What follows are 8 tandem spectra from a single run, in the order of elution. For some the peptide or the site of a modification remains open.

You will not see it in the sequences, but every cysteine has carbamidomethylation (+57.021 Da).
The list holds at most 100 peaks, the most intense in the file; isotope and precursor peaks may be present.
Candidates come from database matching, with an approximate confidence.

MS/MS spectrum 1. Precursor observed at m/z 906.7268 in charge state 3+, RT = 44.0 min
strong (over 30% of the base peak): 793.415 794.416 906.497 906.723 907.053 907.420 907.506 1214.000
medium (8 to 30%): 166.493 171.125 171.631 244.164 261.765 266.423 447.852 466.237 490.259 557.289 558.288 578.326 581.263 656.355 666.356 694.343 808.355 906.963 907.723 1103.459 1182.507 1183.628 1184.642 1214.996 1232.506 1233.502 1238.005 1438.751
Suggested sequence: YKDSAQRDDM[+15.9949]IFEDCGDVPSEPK
Posterior probability: 0.90
Error: +0.0 ppm
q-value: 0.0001
Residues the ladder does not order: Y1-K2, D3-F12, D14-D17, P19-E21, P22-K23
Matched peaks:
- 244.164: y2
- 557.289: y5
- 558.288: y5 M+1
- 656.355: y6
- 808.355: b13(2+)
- 906.723: precursor(3+)
- 907.053: precursor(3+) M+1
- 1103.459: y10
- 1214.000: y21(2+)
- 1232.506: y11
- 1233.502: y11 M+1
- 1238.005: b21(2+)

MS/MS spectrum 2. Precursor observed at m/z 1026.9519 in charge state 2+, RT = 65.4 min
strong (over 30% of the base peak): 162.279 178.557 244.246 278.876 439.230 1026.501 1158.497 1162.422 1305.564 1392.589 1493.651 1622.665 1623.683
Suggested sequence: ESLTETSFESM[+15.9949]IEYENK
Posterior probability: 0.90
Error: +0.5 ppm
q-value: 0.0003
Residues the ladder does not order: E1-T4, E9-K17
Matched peaks:
- 1158.497: y9
- 1305.564: y10
- 1392.589: y11
- 1493.651: y12
- 1622.665: y13

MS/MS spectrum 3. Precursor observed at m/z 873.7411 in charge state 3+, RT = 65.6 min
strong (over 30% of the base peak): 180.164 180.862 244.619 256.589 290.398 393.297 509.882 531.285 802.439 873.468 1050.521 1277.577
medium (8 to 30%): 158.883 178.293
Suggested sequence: AIEIDNKCDFAYETM[+15.9949]GTIEVQR
Posterior probability: 0.60
Matched peaks:
- 531.285: y4
- 802.439: y7
- 1050.521: y9
- 1277.577: b11

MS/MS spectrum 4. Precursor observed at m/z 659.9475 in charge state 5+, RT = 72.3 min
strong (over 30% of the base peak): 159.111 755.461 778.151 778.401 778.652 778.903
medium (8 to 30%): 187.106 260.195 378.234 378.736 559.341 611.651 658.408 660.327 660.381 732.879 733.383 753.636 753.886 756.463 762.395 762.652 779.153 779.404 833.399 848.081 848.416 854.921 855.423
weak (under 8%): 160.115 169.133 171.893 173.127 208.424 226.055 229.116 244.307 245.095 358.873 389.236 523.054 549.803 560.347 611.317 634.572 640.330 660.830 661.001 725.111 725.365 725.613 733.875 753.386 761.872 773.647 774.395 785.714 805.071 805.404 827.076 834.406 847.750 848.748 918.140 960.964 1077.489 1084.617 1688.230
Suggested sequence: SVVLM[+15.9949]SHLGRPDGVPM[+15.9949]PDKYSLEPVAVELK
Posterior probability: 0.90
Error: +0.6 ppm
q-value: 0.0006
Residues the ladder does not order: S1-V2, V3-V14, P15-M16, P17-D18, K19-Y20, S21-E23, P24-V25, A26-V27, L29-K30
Matched peaks:
- 159.111: a2
- 160.115: a2 M+1
- 187.106: b2
- 260.195: y2
- 378.234: y7(2+)
- 378.736: y7(2+) M+1
- 389.236: y3
- 559.341: y5
- 560.347: y5 M+1
- 611.317: y16(3+)
- 611.651: y16(3+) M+1
- 732.879: b14(2+)
- 733.383: b14(2+) M+1
- 755.461: y7
- 756.463: y7 M+1
- 847.750: b23(3+)
- 854.921: b16(2+)
- 855.423: b16(2+) M+1
- 960.964: b18(2+)
- 1084.617: y10

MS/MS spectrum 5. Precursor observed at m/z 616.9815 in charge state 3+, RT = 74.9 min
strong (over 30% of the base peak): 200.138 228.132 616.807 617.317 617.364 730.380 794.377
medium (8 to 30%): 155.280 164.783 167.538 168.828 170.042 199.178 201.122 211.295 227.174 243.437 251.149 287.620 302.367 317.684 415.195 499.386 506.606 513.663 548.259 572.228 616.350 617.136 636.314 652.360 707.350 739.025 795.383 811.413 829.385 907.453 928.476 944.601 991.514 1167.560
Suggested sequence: NIANPTAM[+15.9949]LLSASNM[+15.9949]LR
Posterior probability: 0.90
Error: -0.4 ppm
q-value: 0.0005
Residues the ladder does not order: N1-I2, A3-A7, S13-R17
Matched peaks:
- 200.138: a2
- 228.132: b2
- 636.314: y5
- 707.350: y6
- 730.380: y7-64
- 794.377: y7
- 795.383: y7 M+1
- 811.413: y15(2+)
- 829.385: b8
- 907.453: y8
- 1167.560: y10

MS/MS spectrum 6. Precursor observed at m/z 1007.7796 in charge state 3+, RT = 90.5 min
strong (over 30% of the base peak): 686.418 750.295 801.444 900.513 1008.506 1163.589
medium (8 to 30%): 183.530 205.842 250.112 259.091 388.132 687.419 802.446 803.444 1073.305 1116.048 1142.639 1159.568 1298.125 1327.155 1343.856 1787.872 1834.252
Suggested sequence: M[+15.9949]LTESGDPEEEEEEEEELVDPLTTVR
Posterior probability: 0.60
Matched peaks:
- 259.091: int EE
- 388.132: int EEE
- 686.418: y6
- 687.419: y6 M+1
- 750.295: b7
- 801.444: y7
- 802.446: y7 M+1
- 803.444: y7 M+2
- 900.513: y8
- 1142.639: y10

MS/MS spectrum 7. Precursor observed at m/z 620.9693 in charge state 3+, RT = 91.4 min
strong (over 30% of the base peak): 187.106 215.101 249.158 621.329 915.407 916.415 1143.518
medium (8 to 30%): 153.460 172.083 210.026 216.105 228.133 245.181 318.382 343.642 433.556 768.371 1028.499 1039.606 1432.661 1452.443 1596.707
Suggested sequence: DVYIVQDLM[+15.9949]ETDLYK
Posterior probability: 0.90
Error: -0.1 ppm
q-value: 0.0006
Residues the ladder does not order: D1-V2, Y3-Q6, E10-K15
Matched peaks:
- 187.106: a2
- 215.101: b2
- 228.133: int VQ
- 768.371: y6
- 915.407: y7
- 916.415: y7 M+1
- 1028.499: y8
- 1143.518: y9

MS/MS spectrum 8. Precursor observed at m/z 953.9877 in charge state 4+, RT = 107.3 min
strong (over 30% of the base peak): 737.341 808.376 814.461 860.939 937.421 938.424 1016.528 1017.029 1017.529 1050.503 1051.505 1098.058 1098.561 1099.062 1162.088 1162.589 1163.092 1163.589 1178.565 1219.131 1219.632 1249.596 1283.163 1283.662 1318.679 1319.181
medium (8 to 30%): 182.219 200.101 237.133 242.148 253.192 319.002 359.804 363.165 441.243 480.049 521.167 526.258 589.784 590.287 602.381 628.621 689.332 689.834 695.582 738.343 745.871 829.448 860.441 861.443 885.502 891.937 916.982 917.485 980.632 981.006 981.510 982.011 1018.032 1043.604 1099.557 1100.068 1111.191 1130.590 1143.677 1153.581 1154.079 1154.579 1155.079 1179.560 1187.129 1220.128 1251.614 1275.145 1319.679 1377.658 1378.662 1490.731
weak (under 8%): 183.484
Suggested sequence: VHEEEIAELQAQIQYAQISVEM[+15.9949]DVTKPDLSAALK
Posterior probability: 0.99
Error: +0.7 ppm
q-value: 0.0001
Residues the ladder does not order: V1-H2, E3-I6, S19-V24, T25-K26, P27-D28, L29-K34
Matched peaks:
- 200.101: int QA
- 237.133: b2
- 242.148: int LQ
- 363.165: int QYA
- 441.243: int LQAQ
- 589.784: b10(2+)
- 590.287: b10(2+) M+1
- 602.381: y6
- 689.332: b12(2+)
- 689.834: b12(2+) M+1
- 737.341: b6
- 738.343: b6 M+1
- 745.871: b13(2+)
- 808.376: b7
- 814.461: y8
- 860.441: y16(2+)
- 860.939: y16(2+) M+1
- 861.443: y16(2+) M+2
- 916.982: y17(2+)
- 917.485: y17(2+) M+1
- 937.421: b8
- 938.424: b8 M+1
- 981.006: y18(2+)
- 981.510: y18(2+) M+1
- 982.011: y18(2+) M+2
- 1016.528: y19(2+)
- 1043.604: y10
- 1050.503: b9
- 1051.505: b9 M+1
- 1098.058: y20(2+)
- 1098.561: y20(2+) M+1
- 1099.062: y20(2+) M+2
- 1099.557: y20(2+) M+3
- 1153.581: y21-17(2+)
- 1154.079: y21-17(2+) M+1
- 1154.579: y21-17(2+) M+2
- 1155.079: y21-17(2+) M+3
- 1162.088: y21(2+)
- 1162.589: y21(2+) M+1
- 1163.092: y21(2+) M+2
- 1163.589: y21(2+) M+3
- 1178.565: b10
- 1179.560: b10 M+1
- 1249.596: b11
- 1377.658: b12
- 1378.662: b12 M+1
- 1490.731: b13

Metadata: The sample originates from Homo sapiens. The digesting enzyme was trypsin. These are HCD spectra acquired on Orbitrap Fusion Lumos.